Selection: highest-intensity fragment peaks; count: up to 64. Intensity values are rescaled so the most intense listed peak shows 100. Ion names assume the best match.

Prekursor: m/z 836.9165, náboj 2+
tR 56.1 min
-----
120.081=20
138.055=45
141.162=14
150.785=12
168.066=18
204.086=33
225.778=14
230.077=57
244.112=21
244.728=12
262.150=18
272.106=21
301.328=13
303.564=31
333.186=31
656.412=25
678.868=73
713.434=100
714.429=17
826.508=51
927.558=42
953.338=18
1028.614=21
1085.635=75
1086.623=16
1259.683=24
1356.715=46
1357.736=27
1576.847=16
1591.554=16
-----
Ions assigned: 262.150: y2 +SR; 333.186: y3 +A; 656.412: y6 +PIL; 713.434: y7 +G; 826.508: y8 +I; 927.558: y9 +T; 1028.614: y10 +T; 1085.635: y11 +G; 1259.683: y12 +C[Propionamide]; 1356.715: y13 +P; 678.868: y13++; 230.077: b2 +ND; 244.112: int PC[Propionamide]-CO; 272.106: int PC[Propionamide]
Assignment: NDSPC[Propionamide]GTTIGPILASR
Assignment confidence: 0.99
Chemical formula: C69H117N21O25S
Theoretical neutral mass: 1671.8250 Da
Mass error: -3.9 ppm
Share of listed intensity explained: 65%
Bond coverage: 11 of 15
Protein match: Aspartyl aminopeptidase (DNPEP, Q2HJH1)
Taxon: Bos taurus
Residues the ladder does not order: N1-D2, P11-L13, S15-R16

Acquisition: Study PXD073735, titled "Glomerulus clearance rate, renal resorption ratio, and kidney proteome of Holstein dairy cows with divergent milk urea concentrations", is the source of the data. Sample origin: Bos taurus. Conditions of this sample: strain: German Holstein; material: kidney cortex and medulla; medium: total mixed ration, 15% crude protein. The digestion used trypsin. Mass spectrometer used: Q Exactive HF.